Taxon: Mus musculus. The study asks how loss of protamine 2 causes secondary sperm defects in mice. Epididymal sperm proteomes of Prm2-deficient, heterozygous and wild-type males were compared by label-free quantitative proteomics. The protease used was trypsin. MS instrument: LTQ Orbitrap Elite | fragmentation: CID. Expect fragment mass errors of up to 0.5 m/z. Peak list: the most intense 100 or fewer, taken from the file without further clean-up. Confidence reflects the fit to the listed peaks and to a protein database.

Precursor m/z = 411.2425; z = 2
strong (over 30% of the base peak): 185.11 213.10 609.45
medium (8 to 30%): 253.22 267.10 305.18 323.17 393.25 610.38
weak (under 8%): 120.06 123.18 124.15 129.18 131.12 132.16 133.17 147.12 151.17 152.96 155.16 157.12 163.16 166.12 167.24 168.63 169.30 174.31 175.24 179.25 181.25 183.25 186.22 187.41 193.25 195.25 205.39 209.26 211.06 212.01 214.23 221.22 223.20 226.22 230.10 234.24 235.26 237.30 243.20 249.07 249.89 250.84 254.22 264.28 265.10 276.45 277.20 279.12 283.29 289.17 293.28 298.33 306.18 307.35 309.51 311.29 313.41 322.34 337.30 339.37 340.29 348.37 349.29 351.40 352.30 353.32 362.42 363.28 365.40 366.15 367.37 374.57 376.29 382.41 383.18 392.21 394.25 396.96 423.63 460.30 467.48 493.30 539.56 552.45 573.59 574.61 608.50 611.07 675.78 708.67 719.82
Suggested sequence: LVGQ(deam)LYK
Posterior probability: 85%
PTMs: deamidation on Q4 | Molecular formula: C39H64N8O11 | Calculated monoisotopic mass: 820.4695 Da | Matched intensity: 53% | Cleavages seen: 1 of 6 | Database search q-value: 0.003 | Neutral mass: 820.470 Da
Assignments: {"185.11": "a2", "213.10": "b2", "253.22": "b3-NH3", "305.18": "y5^2", "609.45": "y5", "610.38": "y5+i"}